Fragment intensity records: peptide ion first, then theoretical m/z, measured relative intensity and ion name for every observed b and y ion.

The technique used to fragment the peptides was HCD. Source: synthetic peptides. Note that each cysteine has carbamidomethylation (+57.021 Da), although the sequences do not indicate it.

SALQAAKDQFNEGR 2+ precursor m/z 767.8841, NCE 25
159.0764 12 b(2)
175.1190 9 y(1)
232.1404 42 y(2)
272.1605 30 b(3)
361.1830 8 y(3)
400.2191 28 b(4)
471.2562 44 b(5)
475.2259 16 y(4)
532.7596 8 y(9)^2
542.2933 32 b(6)
568.2782 26 y(10)^2
622.2944 23 y(5)
632.3074 60 y(11)^2
670.3882 8 b(7)
688.8495 89 y(12)^2
724.3680 15 y(13)^2
750.3529 88 y(6)
785.4152 53 b(8)
865.3799 100 y(7)
913.4738 8 b(9)
993.4749 82 y(8)
1060.5422 7 b(10)
1064.5120 96 y(9)
1135.5491 89 y(10)
1263.6077 25 y(11)
1303.6277 16 b(12)

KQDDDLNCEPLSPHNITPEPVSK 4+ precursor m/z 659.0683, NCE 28
147.1128 3 y(1)
234.1448 5 y(2)
257.1608 1 b(2)
328.6843 2 y(6)^2
358.1665 1 b(6)^2
372.1878 2 b(3)
415.1880 5 b(7)^2
430.2660 9 y(4)
487.2147 2 b(4)
495.2033 9 b(8)^2
505.9437 13 y(14)^3
559.3086 1 y(5)
559.7245 1 b(9)^2
561.3011 8 y(10)^2
602.2416 13 b(5)
609.8275 11 y(11)^2
640.3157 3 y(17)^3
653.3435 15 y(12)^2
656.3614 11 y(6)
709.8856 4 y(13)^2
715.3257 19 b(6)
757.4091 7 y(7)
758.4119 100 y(14)^2
822.9332 5 y(15)^2
829.3687 13 b(7)
870.4931 2 y(8)
902.9485 7 y(16)^2
984.5360 2 y(9)
989.3993 4 b(8)
1118.4419 4 b(9)
1218.6477 3 y(11)

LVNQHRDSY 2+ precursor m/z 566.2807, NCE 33
182.0812 5 y(1)
213.1598 21 b(2)
269.1132 2 y(2)
327.2027 7 b(3)
339.1537 3 y(5)^2
374.7143 1 b(6)^2
403.1830 1 y(6)^2
432.2278 5 b(7)^2
455.2613 2 b(4)
460.2045 43 y(7)^2
475.7438 6 b(8)^2
509.7387 27 y(8)^2
540.2413 19 y(4)
592.3202 2 b(5)
677.3002 41 y(5)
748.4213 1 b(6)
805.3588 22 y(6)
863.4482 1 b(7)
919.4017 100 y(7)
950.4802 1 b(8)
1018.4701 12 y(8)

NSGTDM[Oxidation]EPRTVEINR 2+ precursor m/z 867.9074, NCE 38
175.1190 34 y(1)
202.0822 14 b(2)
259.1037 2 b(3)
289.1619 7 y(2)
402.2459 26 y(3)
475.1783 2 b(5)
492.7829 100 y(8)^2
531.2885 3 y(4)
557.3042 8 y(9)^2
630.3569 12 y(5)
630.8219 12 y(10)^2
731.4046 13 y(6)
984.5585 3 y(8)

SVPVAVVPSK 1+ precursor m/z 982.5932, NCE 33
147.1128 7 y(1)
187.1077 3 b(2)
234.1448 12 y(2)
284.1605 12 b(3)
331.1976 100 y(3)
383.2289 9 b(4)
430.2660 39 y(4)
454.2660 50 b(5)
529.3344 9 y(5)
553.3344 48 b(6)
600.3715 10 y(6)
652.4028 7 b(7)
796.4927 24 y(8)

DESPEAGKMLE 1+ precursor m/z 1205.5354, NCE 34
245.0768 18 b(2)
261.1445 8 y(2)
332.1089 31 b(3)
429.1616 10 b(4)
520.2800 53 y(4)
558.2042 34 b(5)
577.3014 60 y(5)
629.2413 40 b(6)
648.3385 43 y(6)
686.2628 31 b(7)
777.3811 10 y(7)
874.4339 69 y(8)
945.3982 100 b(9)
961.4659 24 y(9)
1058.4823 54 b(10)
1090.5085 30 y(10)

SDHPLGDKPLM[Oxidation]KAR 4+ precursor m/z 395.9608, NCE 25
170.5662 2 b(3)^2
175.1190 30 y(1)
187.6292 2 y(3)^2
203.0663 13 b(2)
244.4793 3 y(6)^3
246.1561 20 y(2)
261.1469 5 y(4)^2
275.6346 3 b(5)^2
287.1776 6 y(7)^3
304.1454 3 b(6)^2
316.4909 2 b(9)^3
325.5199 3 y(8)^3
340.1252 34 b(3)
344.5271 6 y(9)^3
366.2153 56 y(6)^2
374.2510 26 y(3)
382.2217 2 y(10)^3
414.5727 80 y(11)^3
430.2628 32 y(7)^2
437.1779 7 b(4)
460.2590 57 y(12)^3
487.7762 14 y(8)^2
498.6013 73 y(13)^3
516.2869 86 y(9)^2
521.2864 10 y(4)
530.7747 12 b(10)^2
550.2620 6 b(5)
572.8290 28 y(10)^2
607.2834 3 b(6)
621.3553 100 y(11)^2
634.3705 6 y(5)
722.3104 12 b(7)
731.4233 22 y(6)
859.5182 2 y(7)

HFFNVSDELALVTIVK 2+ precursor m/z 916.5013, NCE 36
147.1128 30 y(1)
246.1812 29 y(2)
285.1346 100 b(2)
359.2653 9 y(3)
432.2030 11 b(3)
460.3130 22 y(4)
488.7116 10 b(8)^2
545.2536 13 b(9)^2
546.2460 19 b(4)
559.3813 10 y(5)
580.7722 17 b(10)^2
645.3143 24 b(5)
672.4655 7 y(6)
743.5026 6 y(7)
847.3734 18 b(7)
976.4159 52 b(8)
1089.5000 25 b(9)
1160.5371 55 b(10)
1273.6212 18 b(11)
1372.6896 5 b(12)

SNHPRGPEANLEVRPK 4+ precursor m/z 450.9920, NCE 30
147.1128 12 y(1)
202.0822 6 b(2)
244.1656 8 y(2)
250.1712 16 y(4)^2
339.1411 17 b(3)
354.1688 3 b(10)^3
371.2345 9 y(6)^2
400.2667 9 y(3)
438.2096 12 b(8)^2
473.7281 29 b(9)^2
488.2757 27 y(13)^3
499.3351 59 y(4)
530.7496 100 b(10)^2
533.9620 30 y(14)^3
552.2852 4 b(15)^3
587.2916 23 b(11)^2
628.3777 32 y(5)
651.8129 6 b(12)^2
731.9099 10 y(13)^2
741.4617 5 y(6)
746.3693 4 b(7)
946.4490 3 b(9)

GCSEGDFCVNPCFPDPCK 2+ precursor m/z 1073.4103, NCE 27
218.0594 7 b(2)
404.1962 53 y(3)
616.2759 61 y(5)
753.2509 8 b(7)
763.3444 12 y(6)
1012.3499 10 b(9)
1020.4277 100 y(8)
1126.3928 10 b(10)
1134.4707 50 y(9)
1233.5391 20 y(10)
1393.5697 31 y(11)
1530.5447 9 b(13)
1540.6382 18 y(12)
1712.6865 19 y(14)

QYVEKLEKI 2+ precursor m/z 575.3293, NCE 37
132.1019 52 y(1)
260.1969 99 y(2)
292.1292 29 b(2)
389.2395 49 y(3)
502.3235 32 y(4)
509.7820 35 b(8)^2
630.4185 34 y(5)
759.4611 40 y(6)
858.5295 100 y(7)

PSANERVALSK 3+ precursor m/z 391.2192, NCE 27
147.1128 11 y(1)
185.0921 5 b(2)
234.1448 14 y(2)
256.1292 1 b(3)
328.1616 2 b(6)^2
337.2214 1 y(6)^2
347.2289 2 y(3)
370.1721 1 b(4)
377.6957 3 b(7)^2
401.7427 1 y(7)^2
413.2143 14 b(8)^2
418.2660 2 y(4)
458.7642 4 y(8)^2
469.7563 6 b(9)^2
494.2827 23 y(9)^2
513.2723 3 b(10)^2
517.3344 2 y(5)
537.7988 100 y(10)^2
673.4355 1 y(6)
802.4781 1 y(7)
825.4213 4 b(8)
916.5211 3 y(8)
938.5054 1 b(9)

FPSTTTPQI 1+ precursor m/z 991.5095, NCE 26
245.1284 4 b(2)
260.1605 3 y(2)
332.1605 4 b(3)
357.2133 100 y(3)
433.2082 10 b(4)
458.2609 25 y(4)
534.2559 10 b(5)
559.3086 3 y(5)
635.3035 89 b(6)
660.3563 4 y(6)
844.4411 10 y(8)
860.4149 14 b(8)

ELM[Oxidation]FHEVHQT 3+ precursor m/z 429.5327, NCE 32
120.0655 81 y(1)
248.1241 55 y(2)
375.6801 100 y(6)^2
385.1830 96 y(3)
449.2143 71 y(7)^2
484.2514 24 y(4)
522.7320 52 y(8)^2
613.2940 52 y(5)
674.2966 7 b(5)
750.3529 36 y(6)
897.4213 13 y(7)